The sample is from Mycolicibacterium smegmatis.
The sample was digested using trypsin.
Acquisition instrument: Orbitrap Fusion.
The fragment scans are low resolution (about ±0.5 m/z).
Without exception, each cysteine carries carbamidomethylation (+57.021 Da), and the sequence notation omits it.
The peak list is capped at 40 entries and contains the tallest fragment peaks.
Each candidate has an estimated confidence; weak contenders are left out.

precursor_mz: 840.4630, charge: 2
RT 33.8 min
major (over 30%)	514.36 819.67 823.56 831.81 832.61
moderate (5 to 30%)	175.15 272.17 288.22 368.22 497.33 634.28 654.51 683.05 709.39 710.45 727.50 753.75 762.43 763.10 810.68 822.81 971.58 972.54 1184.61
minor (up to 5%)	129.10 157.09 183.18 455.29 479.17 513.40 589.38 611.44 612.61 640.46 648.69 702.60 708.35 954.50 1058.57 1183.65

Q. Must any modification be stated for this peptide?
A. No reportable modification.

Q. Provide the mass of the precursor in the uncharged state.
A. Computed: 1678.911 Da. Method: (m/z − 1.00728) × 2.

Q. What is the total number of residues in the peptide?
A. Its length is 15 residues.

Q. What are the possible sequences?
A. RLARPDDETLGAPLR
Assignment confidence: 99%

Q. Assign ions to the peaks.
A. [(129.10, "a(1)"), (157.09, "y(1)-18"), (175.15, "y(1)"), (288.22, "y(2)"), (368.22, "y(3)-17"), (497.33, "b(4)"), (513.40, "y(5)"), (709.39, "b(6)"), (727.50, "y(7)"), (762.43, "y(14)^2"), (831.81, "p-18^2"), (954.50, "y(9)-17"), (971.58, "y(9)"), (972.54, "y(9)+i"), (1183.65, "y(11)")]